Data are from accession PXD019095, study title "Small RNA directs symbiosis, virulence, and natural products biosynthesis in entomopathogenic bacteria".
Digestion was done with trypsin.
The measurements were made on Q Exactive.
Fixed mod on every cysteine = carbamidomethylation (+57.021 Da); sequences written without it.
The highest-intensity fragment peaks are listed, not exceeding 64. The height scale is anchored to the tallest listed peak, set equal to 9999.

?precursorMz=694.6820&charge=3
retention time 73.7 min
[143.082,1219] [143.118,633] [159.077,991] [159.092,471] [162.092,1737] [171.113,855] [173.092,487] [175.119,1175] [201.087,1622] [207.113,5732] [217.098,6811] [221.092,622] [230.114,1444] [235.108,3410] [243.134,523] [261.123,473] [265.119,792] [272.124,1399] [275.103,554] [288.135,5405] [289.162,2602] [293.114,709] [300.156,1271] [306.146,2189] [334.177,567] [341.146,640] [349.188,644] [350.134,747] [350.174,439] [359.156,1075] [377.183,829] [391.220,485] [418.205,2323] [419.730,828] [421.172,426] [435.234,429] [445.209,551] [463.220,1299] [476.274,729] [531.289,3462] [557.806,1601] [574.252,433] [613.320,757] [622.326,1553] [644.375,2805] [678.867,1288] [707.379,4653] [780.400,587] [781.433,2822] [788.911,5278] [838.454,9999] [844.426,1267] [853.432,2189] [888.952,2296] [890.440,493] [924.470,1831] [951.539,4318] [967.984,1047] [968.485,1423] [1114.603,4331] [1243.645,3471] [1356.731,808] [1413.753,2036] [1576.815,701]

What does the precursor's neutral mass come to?
Mass (neutral) 2081.024 Da, computed as (m/z − 1.00728) × 3.

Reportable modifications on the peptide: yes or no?
No modifications to list.

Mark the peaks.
[(175.119, "y1"), (289.162, "y2"), (418.205, "y3"), (531.289, "y4"), (644.375, "y5"), (781.433, "y6"), (391.220, "y6++"), (838.454, "y7"), (419.730, "y7++"), (951.539, "y8"), (476.274, "y8++"), (1114.603, "y9"), (557.806, "y9++"), (1243.645, "y10"), (622.326, "y10++"), (1356.731, "y11"), (678.867, "y11++"), (1413.753, "y12"), (707.379, "y12++"), (1576.815, "y13"), (788.911, "y13++"), (853.432, "y14++"), (888.952, "y15++"), (924.470, "y16++"), (967.984, "y17++"), (235.108, "b2"), (306.146, "b3"), (377.183, "b4"), (613.320, "y10-H2O++"), (780.400, "y13-NH3++"), (844.426, "y14-H2O++"), (217.098, "b2-H2O"), (288.135, "b3-H2O"), (207.113, "a2"), (349.188, "a4"), (143.082, "int. AA"), (143.118, "int. GL-CO"), (159.077, "int. SA"), (171.113, "int. GL"), (173.092, "int. AE-CO"), (201.087, "int. AE"), (221.092, "int. YG"), (230.114, "int. SAA"), (243.134, "int. LE"), (265.119, "int. EY-CO"), (272.124, "int. AAE"), (275.103, "int. EY-H2O"), (293.114, "int. EY"), (300.156, "int. GLE"), (334.177, "int. YGL"), (350.134, "int. EYG"), (359.156, "int. SAAE"), (421.172, "int. AEYG"), (463.220, "int. EYGL"), (968.485, "y17++ isotope")]

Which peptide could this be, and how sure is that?
FSAAEYGLEYLGHIIENR
Match confidence: confident